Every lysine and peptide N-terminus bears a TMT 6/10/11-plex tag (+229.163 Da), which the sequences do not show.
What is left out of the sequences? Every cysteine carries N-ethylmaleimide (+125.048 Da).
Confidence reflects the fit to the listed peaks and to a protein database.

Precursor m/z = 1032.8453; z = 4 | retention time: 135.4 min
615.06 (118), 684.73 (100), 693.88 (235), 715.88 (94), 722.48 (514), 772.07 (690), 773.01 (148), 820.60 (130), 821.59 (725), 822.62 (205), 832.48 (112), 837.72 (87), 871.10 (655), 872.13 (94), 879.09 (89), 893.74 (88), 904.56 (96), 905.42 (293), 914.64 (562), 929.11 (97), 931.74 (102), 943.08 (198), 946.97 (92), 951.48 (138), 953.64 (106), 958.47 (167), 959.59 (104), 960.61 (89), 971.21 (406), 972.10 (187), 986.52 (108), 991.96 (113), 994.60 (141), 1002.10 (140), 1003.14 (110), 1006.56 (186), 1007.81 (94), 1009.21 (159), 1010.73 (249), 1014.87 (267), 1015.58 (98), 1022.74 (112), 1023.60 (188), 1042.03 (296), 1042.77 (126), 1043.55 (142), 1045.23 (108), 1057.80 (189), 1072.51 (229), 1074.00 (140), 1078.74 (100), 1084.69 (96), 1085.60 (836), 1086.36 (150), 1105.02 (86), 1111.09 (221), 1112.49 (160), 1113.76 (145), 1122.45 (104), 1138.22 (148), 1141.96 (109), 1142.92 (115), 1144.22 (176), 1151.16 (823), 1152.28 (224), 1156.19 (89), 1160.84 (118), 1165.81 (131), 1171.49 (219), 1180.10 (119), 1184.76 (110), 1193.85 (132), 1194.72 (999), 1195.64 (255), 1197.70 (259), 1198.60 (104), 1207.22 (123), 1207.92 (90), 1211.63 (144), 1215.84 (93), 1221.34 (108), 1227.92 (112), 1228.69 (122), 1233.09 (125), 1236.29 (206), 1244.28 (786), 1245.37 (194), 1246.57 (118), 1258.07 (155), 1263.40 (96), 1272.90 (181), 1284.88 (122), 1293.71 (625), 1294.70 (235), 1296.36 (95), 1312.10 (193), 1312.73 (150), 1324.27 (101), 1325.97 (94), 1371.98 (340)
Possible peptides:
1) EKISALQSAGVVVSMSPAQLGTTIYKEFEK (probable)
Mods: only the fixed ones | Molecular formula: C175[13C]16H315N39[15N]4O54S | Calculated monoisotopic mass: 4127.3363 Da | Precursor mass error: +3.8 ppm | Backbone bonds with an ion: 8 of 29 | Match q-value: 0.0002 | Source protein: Succinate--CoA ligase [ADP/GDP-forming] subunit alpha, mitochondrial (Suclg1, Q9WUM5) | Order taken from the database: E1-A9, P17-K30
Marked peaks: 722.48 = b10++; 772.07 = b11++; 821.59 = b12++; 871.10 = b13++; 914.64 = b14++; 971.21 = b15-H2O++; 1023.60 = b16++; 1085.60 = y15++; 1151.16 = y16++; 1194.72 = y17++; 1228.69 = b7 or b20++; 1244.28 = y18++; 1293.71 = y19++; 1371.98 = y21++

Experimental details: Biological source: Mus musculus. Cleavage enzyme: trypsin. The instrument was LTQ Orbitrap Velos, and the fragmentation method was CID. The fragment scans are low resolution (about ±0.5 m/z).